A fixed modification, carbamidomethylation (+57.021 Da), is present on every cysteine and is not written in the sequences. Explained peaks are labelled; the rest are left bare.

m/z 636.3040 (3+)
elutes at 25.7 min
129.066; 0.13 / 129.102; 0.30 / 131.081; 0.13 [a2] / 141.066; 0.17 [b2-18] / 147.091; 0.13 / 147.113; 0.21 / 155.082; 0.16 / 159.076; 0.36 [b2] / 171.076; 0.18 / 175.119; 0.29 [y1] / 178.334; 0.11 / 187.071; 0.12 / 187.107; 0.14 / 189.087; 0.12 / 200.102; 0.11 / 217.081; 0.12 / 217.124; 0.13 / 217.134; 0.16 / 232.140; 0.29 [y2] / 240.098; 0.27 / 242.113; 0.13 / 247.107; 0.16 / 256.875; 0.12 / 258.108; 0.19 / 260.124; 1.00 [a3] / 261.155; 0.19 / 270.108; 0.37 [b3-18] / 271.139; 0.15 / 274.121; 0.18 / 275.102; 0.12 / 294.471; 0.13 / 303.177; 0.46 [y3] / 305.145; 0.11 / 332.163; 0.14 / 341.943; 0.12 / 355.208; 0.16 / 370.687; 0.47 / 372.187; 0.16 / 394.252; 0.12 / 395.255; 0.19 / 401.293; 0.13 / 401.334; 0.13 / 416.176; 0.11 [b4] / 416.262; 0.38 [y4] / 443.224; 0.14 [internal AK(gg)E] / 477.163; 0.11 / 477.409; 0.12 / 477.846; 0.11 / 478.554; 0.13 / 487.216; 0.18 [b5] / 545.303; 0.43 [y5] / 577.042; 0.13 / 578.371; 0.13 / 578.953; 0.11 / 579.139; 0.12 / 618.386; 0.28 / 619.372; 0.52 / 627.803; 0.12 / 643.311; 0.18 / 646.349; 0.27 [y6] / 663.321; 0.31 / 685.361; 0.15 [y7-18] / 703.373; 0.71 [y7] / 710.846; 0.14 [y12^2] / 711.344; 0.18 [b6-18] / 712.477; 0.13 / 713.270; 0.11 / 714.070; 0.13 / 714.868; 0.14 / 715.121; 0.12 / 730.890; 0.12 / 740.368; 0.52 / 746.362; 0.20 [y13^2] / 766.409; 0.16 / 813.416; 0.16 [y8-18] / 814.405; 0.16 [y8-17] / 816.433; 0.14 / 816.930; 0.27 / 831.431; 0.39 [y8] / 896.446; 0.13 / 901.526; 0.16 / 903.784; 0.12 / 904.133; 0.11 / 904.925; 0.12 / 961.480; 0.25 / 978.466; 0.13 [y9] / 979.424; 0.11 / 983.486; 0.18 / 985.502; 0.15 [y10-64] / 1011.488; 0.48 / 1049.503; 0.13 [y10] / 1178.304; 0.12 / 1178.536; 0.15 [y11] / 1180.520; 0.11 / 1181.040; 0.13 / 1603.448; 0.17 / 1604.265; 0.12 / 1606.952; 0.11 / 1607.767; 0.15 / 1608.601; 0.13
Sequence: ASEQAK(gg)EAM(ox)QGTEIAGR
Reliability: near certain
Modified residues: a diglycine remnant of ubiquitin on K6 and oxidation on M9
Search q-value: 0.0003
Measured neutral mass: 1905.890 Da

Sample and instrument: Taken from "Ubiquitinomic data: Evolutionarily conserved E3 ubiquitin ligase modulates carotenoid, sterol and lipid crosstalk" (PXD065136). Source species: Phaffia rhodozyma. Sample details: strain: CBS 6938; material: cells; time: 12 h culture; extract: K-ε-GG ubiquitin remnant peptide enrichment. The proteins were cleaved with trypsin. Data were collected with HCD fragmentation on Q Exactive HF-X.